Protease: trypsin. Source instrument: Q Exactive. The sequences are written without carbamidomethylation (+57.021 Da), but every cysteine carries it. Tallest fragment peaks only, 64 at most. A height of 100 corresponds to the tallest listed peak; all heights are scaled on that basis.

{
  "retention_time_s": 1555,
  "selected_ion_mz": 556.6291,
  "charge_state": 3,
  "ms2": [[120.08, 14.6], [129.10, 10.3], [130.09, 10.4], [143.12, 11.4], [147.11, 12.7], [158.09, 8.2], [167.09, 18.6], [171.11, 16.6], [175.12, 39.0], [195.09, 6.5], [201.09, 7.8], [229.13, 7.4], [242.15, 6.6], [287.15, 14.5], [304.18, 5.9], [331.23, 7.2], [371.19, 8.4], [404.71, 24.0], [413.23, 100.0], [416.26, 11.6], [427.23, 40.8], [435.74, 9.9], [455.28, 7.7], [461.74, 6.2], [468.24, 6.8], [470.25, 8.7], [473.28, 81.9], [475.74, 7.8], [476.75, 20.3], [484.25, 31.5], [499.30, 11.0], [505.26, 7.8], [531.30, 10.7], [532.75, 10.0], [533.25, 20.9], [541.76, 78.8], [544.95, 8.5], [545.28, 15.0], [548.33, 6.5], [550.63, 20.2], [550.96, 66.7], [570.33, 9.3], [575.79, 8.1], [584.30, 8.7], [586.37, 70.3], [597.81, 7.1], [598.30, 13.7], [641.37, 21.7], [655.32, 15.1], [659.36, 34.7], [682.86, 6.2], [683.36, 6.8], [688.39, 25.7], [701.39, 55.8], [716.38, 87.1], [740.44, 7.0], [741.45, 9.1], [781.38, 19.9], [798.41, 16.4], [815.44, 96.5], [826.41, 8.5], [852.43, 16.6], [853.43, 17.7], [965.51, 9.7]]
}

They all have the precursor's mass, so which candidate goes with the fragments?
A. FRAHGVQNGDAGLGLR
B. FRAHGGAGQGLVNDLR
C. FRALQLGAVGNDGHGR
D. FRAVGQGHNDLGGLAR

D, FRAVGQGHNDLGGLAR. Matched b and y ion counts: 7 for A, 3 for B, 3 for C and 19 for D.

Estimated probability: 99%
Marked peaks: y1 at 175.12, y4 at 416.26, y5 at 473.28, y6 at 586.37, y7 at 701.39, y8 at 815.44, y9²⁺ at 476.75, y10²⁺ at 505.26, y12²⁺ at 597.81, y14²⁺ at 682.86, b2 at 304.18, b5 at 531.30, b6 at 659.36, b7 at 716.38, b8²⁺ at 427.23, b9²⁺ at 484.25, b10²⁺ at 541.76, b11²⁺ at 598.30, b13²⁺ at 655.32, y1-NH3 at 158.09, y2-NH3 at 229.13, y8-NH3 at 798.41, y9-NH3²⁺ at 468.24, b2-NH3 at 287.15, b9-NH3²⁺ at 475.74, b10-H2O²⁺ at 532.75, b10-NH3²⁺ at 533.25, a7 at 688.39, precursor-H2O³⁺ at 550.63, precursor-NH3³⁺ at 550.96, internal-AV-CO at 143.12, internal-GH-CO at 167.09, internal-AV at 171.11, internal-GH at 195.09, internal-GLA at 242.15, imm. F at 120.08, y14²⁺ iso1 at 683.36